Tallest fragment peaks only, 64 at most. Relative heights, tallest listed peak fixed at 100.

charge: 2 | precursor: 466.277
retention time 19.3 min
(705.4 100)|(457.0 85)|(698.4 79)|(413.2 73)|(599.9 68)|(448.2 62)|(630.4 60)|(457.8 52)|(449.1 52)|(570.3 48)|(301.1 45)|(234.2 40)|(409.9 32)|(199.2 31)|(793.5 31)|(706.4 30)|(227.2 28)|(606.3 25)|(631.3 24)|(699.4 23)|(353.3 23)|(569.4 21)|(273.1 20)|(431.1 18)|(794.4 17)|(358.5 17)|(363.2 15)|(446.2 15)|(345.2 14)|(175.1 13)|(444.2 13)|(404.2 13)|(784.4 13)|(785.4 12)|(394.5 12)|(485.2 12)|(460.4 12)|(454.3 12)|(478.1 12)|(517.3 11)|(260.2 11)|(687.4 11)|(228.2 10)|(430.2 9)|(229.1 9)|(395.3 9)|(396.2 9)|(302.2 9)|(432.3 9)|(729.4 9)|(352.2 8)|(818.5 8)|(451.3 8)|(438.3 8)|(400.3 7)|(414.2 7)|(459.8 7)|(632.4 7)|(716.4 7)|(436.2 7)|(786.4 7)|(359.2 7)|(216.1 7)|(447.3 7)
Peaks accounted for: 234.2 is y2, 363.2 is y3, 478.1 is y4, 606.3 is y5, 705.4 is y6, 353.3 is y6²⁺, 818.5 is y7, 409.9 is y7²⁺, 227.2 is b2, 454.3 is b4, 569.4 is b5, 698.4 is b6, 216.1 is y2-H2O, 345.2 is y3-H2O, 687.4 is y6-H2O, 436.2 is b4-H2O, 199.2 is a2, 457.0 is prec-H2O²⁺, 699.4 is b6 iso1, 706.4 is y6 iso1
Assignment: ILVKDESK, 99%
Organism: Escherichia coli; Neutral mass: 930.539 Da

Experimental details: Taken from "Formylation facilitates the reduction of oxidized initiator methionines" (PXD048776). Species: Escherichia coli. Sample conditions: method: C18 nanoLC, Orbitrap Fusion Lumos, positive mode, DDA CID. Proteolysis was carried out with trypsin. Dissociation method: CID. Fragment m/z values are accurate only to about 0.5.